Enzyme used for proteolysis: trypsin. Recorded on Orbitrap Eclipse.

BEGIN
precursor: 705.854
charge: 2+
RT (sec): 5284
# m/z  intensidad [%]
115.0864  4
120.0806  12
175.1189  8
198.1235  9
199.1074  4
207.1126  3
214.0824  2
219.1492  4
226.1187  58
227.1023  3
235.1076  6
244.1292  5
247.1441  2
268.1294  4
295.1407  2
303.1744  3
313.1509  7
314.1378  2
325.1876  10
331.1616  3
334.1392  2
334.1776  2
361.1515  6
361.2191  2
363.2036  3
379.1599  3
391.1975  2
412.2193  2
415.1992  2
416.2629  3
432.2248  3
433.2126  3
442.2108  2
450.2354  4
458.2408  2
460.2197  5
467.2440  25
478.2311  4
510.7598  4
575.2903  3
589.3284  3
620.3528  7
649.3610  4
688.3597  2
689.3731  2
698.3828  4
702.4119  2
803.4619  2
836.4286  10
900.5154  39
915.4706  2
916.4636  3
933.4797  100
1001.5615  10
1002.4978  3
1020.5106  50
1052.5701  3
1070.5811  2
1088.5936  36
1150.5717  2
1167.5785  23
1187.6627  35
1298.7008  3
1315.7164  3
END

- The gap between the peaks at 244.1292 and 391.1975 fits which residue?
  The gap amounts to 147.0683; the matching residue is phenylalanine (F) at residue mass 147.0684.

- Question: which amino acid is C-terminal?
  Arginine, written R.

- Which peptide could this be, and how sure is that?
  GSVFSPESGFLQR
Estimated probability: 0.99

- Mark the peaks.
  120.0806 → immonium F
175.1189 → y1
199.1074 → PE-CO internal
207.1126 → FS-CO internal
219.1492 → VF-CO internal
226.1187 → b3-H2O
227.1023 → PE internal
235.1076 → FS internal
244.1292 → b3
247.1441 → VF internal
303.1744 → y2
314.1378 → SPE internal
334.1776 → SVF internal
363.2036 → a4
391.1975 → b4
416.2629 → y3
450.2354 → a5
458.2408 → y8-H2O++
460.2197 → b5-H2O
467.2440 → y8++
478.2311 → b5
510.7598 → y9++
620.3528 → y5
689.3731 → y6-H2O
836.4286 → y7
915.4706 → y8-H2O
933.4797 → y8
1002.4978 → y9-H2O
1020.5106 → y9
1167.5785 → y10

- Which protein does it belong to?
  Probable acyl-CoA thioesterase II TesB2 (TEII) (tesB2, I6X4S7), residues 19 to 31.

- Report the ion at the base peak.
  At m/z 933.4797 the ion is y8, which denotes the last 8 residues (PESGFLQR), charge 1+.

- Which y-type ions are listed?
  y1, y2, y3, y5, y7, y8, y9 and y10.

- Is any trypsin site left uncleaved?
  Missed sites: 0.